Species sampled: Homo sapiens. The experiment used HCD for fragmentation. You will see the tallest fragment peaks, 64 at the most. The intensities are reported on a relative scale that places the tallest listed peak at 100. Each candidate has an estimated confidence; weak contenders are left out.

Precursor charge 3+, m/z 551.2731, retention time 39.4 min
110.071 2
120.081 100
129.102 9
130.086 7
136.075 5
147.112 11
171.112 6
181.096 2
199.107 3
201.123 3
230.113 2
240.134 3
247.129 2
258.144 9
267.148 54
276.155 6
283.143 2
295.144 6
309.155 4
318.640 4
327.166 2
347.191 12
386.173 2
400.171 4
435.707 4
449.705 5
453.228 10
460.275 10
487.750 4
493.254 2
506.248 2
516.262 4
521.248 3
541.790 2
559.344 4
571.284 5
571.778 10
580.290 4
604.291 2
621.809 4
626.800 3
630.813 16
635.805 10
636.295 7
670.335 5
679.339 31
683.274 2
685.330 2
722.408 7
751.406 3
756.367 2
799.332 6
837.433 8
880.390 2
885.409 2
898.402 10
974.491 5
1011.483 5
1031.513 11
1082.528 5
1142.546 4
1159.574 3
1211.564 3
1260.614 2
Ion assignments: 110.071 [imm. H] | 120.081 [imm. F] | 129.102 [y1-H2O+] | 130.086 [y1-NH3+] | 136.075 [imm. Y] | 147.112 [y1+] | 171.112 [int PT-CO] | 181.096 [int PT-H2O] | 199.107 [int PT] | 230.113 [int TQ] | 258.144 [y2-H2O+] | 267.148 [a2+] | 276.155 [y2+] | 295.144 [b2+] | 309.155 [int PTQ-H2O] | 327.166 [int PTQ] | 347.191 [y3+] | 453.228 [y12+++] | 460.275 [y4+] | 487.750 [y8++] | 516.262 [y9++] | 521.248 [int PTQGH] | 559.344 [y5+] | 571.284 [y10-H2O++] | 571.778 [y10-NH3++] | 580.290 [y10++] | 621.809 [y11-H2O++] | 630.813 [y11++] | 670.335 [y12-H2O++] | 679.339 [y12++] | 722.408 [y6+] | 837.433 [y7+] | 974.491 [y8+] | 1031.513 [y9+] | 1142.546 [y10-NH3+] | 1159.574 [y10+] | 1260.614 [y11+]
Hits:
#1 FFPTQGHDYVLAEK (firm, 99%)
Elemental formula: C78H110N18O22 | Calculated mass: 1650.8042 Da | From protein: Activating signal cointegrator 1 complex subunit 3 (ASCC3, Q8N3C0) | Residues: 748-761 | Taxon: Homo sapiens